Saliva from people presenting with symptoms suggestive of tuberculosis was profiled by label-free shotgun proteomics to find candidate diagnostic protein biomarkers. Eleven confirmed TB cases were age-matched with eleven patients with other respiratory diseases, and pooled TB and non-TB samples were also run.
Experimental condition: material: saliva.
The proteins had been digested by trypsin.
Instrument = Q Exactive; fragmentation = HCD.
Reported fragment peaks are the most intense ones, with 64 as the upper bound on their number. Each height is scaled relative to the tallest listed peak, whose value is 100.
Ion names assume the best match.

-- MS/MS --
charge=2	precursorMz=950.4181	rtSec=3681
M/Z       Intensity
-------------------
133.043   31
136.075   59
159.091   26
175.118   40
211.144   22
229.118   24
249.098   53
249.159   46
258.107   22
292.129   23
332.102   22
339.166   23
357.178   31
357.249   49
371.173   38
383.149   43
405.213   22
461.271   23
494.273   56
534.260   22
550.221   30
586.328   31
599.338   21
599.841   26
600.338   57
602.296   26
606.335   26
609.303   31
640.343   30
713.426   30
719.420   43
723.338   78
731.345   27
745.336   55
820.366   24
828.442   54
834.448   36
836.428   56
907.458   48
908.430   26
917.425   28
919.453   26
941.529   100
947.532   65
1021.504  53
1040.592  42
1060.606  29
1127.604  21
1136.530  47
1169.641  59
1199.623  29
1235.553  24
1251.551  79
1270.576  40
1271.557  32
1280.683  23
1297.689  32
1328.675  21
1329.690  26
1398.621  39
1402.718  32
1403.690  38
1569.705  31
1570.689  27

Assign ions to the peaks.
175.118 y1 +R; 494.273 y4 +FAT; 609.303 y5 +D; 723.338 y6 +N; 836.428 y7 +I; 907.458 y8 +A; 1021.504 y9 +N; 1136.530 y10 +D; 1251.551 y11 +D; 1398.621 y12 +F; 1569.705 y14 +GN; 332.102 int(C[Carbamidomethyl]GN); 133.043 imm. C(cam)

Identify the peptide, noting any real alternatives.
GLC[Carbamidomethyl]GNFDDNAINDFATR
Posterior probability: 99%
Close rivals: none close

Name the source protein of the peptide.
Mucin-5B (MUC5B, Q9HC84), residues 1024 to 1040.